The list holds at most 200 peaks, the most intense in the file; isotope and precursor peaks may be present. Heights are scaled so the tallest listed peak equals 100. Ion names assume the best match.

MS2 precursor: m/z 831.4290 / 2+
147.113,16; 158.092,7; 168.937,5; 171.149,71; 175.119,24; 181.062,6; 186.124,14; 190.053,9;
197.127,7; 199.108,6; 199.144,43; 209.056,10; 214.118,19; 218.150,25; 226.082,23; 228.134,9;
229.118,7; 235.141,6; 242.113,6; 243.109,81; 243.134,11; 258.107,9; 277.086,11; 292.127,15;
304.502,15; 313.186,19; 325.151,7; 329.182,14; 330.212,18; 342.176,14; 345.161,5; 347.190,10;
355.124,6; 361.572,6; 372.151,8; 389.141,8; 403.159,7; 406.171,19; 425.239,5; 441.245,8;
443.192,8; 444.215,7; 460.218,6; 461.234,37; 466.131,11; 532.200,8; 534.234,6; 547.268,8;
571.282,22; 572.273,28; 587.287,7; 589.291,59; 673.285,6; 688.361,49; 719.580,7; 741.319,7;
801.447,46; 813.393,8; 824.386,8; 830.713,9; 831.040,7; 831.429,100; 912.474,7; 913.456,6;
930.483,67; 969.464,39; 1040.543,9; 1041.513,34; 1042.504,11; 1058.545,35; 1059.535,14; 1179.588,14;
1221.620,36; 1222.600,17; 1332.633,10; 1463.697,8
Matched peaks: 147.113 is y1 | 218.150 is y2 | 347.190 is y3 | 461.234 is y4 | 589.291 is y5 | 688.361 is y6 | 801.447 is y7 | 930.483 is y8 | 1058.545 is y9 | 1221.620 is y10 | 1463.697 is y12 | 199.144 is b2 | 313.186 is b3 | 441.245 is b4 | 329.182 is y3-18 | 444.215 is y4-17 | 571.282 is y5-18 | 572.273 is y5-17 | 912.474 is y8-18 | 913.456 is y8-17 | 1040.543 is y9-18 | 1041.513 is y9-17 | 1332.633 is y11-17 | 587.287 is b5-17 | 171.149 is a2 | 831.429 is precursor^2 | 186.124 is int. VN-28 | 214.118 is int. VN | 228.134 is int. VQ | 243.109 is int. NQ | 243.134 is int. EL | 258.107 is int. QE | 292.127 is int. QY | 342.176 is int. VNQ | 372.151 is int. QNE | 406.171 is int. NQY
Call: VVNQYQELVQNEAK
Est. probability: 99%
Modifications: none
Precursor mass error: +0.8 ppm
Explained intensity: 71%
Cleavages seen: 12 of 13
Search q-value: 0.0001
Species: Homo sapiens
Observed mass: 1660.843 Da

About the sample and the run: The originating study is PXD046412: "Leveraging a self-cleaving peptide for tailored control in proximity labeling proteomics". Sample species: Homo sapiens. Conditions of this sample: material: cells; extract: streptavidin pull-down of biotinylated proteins. Digestion of the proteins employed trypsin. Run on Q Exactive HF. Fragments with a clear isotope pattern were recalculated as singly charged ions.